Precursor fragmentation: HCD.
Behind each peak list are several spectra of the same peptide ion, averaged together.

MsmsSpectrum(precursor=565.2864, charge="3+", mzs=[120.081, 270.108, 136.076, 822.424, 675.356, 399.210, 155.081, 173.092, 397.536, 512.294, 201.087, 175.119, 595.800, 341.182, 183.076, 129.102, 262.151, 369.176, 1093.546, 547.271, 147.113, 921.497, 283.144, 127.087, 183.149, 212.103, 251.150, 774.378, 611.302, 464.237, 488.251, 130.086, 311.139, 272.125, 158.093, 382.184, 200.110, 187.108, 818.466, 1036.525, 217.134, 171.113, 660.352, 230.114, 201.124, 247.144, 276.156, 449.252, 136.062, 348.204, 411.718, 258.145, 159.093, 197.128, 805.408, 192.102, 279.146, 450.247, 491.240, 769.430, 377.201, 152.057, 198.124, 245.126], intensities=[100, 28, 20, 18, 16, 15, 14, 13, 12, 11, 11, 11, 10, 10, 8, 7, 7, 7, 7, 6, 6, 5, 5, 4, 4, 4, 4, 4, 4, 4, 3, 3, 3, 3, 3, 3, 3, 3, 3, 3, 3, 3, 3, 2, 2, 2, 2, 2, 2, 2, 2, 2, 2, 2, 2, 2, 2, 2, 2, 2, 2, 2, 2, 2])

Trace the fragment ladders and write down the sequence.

The neutral mass is 1692.837 Da for the 3+ precursor at m/z 565.2864.

y-ion ladder, read starting at the C-terminus, from H2O plus a proton (19.018):
y1 175.119: +156.101 = R
y2 262.151: +87.032 = S
y3 399.210: +137.059 = H
y4 512.294: +113.084 = L/I
y5 675.356: +163.062 = Y
y6 822.424: +147.068 = F
y7 921.497: +99.073 = V
y8 1036.525: +115.028 = D
y9 1093.546: +57.021 = G
Remainder from the last y ion to MH+: 600.30 = a gap of unknown composition

The steps fix [600.30 Da]GDVFYLHSR, where a mass stands for residues that they leave open. Mass does not tell L from I, so L stands for either.

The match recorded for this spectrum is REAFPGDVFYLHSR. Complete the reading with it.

REAFP weighs 600.302, for the gap of 600.30.
Peptide mass: 1692.837 Da (calculated).

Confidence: secure, 99%
Interpreted peaks: immonium F 120.081; internal-PG-CO 127.087; immonium Y 136.076; internal-PG 155.081; y1-NH3 158.093; internal-EA-CO 173.092; y1 175.119; internal-EA-H2O 183.076; y3++ 200.110; internal-EA 201.087; y2-NH3 245.126; internal-VF 247.144; internal-LH 251.150; y2 262.151; internal-PGD 270.108; internal-GDV 272.125; internal-FY-CO 283.144; internal-FY 311.139; internal-PGDV 369.176; y3-NH3 382.184; y3 399.210; y6++ 411.718; y4 512.294; y9++ 547.271; y10++ 595.800; y5 675.356; y6 822.424; y7 921.497; y8 1036.525; y9 1093.546